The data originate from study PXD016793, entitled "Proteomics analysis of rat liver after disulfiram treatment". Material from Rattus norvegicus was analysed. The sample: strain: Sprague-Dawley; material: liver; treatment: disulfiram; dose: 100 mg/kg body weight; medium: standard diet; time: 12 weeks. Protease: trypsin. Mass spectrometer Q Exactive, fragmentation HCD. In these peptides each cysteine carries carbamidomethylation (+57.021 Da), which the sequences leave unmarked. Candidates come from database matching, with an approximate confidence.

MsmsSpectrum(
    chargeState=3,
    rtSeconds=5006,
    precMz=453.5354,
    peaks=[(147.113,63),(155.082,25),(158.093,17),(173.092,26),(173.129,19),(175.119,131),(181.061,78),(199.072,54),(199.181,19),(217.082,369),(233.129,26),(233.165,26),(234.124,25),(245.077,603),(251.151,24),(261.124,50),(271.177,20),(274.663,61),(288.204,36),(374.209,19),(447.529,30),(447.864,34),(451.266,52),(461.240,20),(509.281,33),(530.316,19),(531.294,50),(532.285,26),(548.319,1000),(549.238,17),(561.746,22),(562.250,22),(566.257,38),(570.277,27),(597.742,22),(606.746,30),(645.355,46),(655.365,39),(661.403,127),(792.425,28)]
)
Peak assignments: no ion series assigned
Interpretation: none found
Observed mass: 1357.584 Da